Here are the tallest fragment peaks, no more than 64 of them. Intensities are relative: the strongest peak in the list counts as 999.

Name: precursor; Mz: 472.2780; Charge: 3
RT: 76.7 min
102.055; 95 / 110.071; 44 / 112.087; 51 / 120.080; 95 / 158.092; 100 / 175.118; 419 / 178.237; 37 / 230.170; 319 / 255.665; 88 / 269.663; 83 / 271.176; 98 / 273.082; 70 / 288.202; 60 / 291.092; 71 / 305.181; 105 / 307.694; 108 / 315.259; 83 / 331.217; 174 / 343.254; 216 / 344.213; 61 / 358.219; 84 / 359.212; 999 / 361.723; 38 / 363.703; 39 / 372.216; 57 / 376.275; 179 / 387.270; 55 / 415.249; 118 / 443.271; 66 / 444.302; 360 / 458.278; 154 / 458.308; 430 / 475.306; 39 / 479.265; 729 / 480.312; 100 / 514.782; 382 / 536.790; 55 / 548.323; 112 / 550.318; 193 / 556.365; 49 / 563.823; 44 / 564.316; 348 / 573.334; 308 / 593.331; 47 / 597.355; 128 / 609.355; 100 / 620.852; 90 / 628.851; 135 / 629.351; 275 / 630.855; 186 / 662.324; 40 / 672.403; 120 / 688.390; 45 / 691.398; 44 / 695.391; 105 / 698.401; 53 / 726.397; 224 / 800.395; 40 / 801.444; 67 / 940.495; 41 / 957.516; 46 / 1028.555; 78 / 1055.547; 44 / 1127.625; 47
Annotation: 175.118 y1 +R, 288.202 y2 +L, 387.270 y3 +V, 458.308 y4 +A, 573.334 y5 +D, 672.403 y6 +V, 801.444 y7 +E, 536.790 y9++ +DR, 343.254 b1 +[TMT6plex]-I, 458.278 b2 +D, 307.694 b3++ +R, 372.216 b4++ +E, 957.516 b6 +VD, 479.265 b6++, 1028.555 b7 +A, 514.782 b7++, 1127.625 b8 +V, 564.316 b8++, 620.852 b9++ +L, 158.092 y1-NH3, 271.176 y2-NH3, 1055.547 y9-NH3, 597.355 b3-NH3, 726.397 b4-NH3, 363.703 b4-NH3++, 940.495 b6-NH3, 315.259 a1, 102.055 E immonium, 112.087 R-NH3 immonium, 230.170 intact tag
What it could be:
1. [TMT6plex]-IDREVDAVLR (99%)
Modified residues: a TMT 6/10/11-plex tag on the N-terminus
Chemical formula: C58[13C]4H108N17[15N]O19
Calculated monoisotopic mass: 1413.8143 Da
Matched intensity: 54%
Cleavages seen: 9 of 9
Species: Felis catus
Neutral mass: 1413.812 Da
Residues whose order the peaks leave open: none

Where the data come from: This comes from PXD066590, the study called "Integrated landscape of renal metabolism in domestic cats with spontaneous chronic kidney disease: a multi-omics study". Sampled organism(s): Felis catus. Conditions of this sample: material: kidney cortex. For digestion, trypsin was used. Data were collected on Orbitrap Fusion Lumos.